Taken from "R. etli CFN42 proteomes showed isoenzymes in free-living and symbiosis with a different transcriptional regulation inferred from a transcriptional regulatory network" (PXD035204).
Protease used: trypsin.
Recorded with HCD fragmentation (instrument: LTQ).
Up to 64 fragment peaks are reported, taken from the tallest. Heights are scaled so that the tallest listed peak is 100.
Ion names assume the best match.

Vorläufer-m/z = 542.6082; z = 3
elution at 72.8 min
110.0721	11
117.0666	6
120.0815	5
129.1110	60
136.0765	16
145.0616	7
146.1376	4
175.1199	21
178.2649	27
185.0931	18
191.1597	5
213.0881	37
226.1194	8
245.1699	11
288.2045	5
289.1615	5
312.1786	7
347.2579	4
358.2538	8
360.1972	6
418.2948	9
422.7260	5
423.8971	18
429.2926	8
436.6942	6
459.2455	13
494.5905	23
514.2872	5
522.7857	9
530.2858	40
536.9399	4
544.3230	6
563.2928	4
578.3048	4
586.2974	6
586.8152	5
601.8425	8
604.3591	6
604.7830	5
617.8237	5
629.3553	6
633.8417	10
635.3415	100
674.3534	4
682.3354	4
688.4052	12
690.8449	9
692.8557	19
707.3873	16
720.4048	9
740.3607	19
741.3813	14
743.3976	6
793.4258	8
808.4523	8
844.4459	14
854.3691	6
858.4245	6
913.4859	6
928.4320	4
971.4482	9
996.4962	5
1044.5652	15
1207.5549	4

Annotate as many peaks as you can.
175.12 y1, 288.20 y2, 544.32 y5, 707.39 y6, 844.45 y7, 422.73 y7 2+, 1044.57 y9, 522.79 y9 2+, 586.82 y10 2+, 635.34 y11 2+, 692.86 y12 2+, 741.38 y13 2+, 494.59 y13 3+, 145.06 b2, 578.30 y10-NH3 2+, 117.07 a2, 563.29 int(PQSLH), 110.07 immonium H, 136.08 immonium Y

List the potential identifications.
GSPDPQSLHYNAALR, 0.99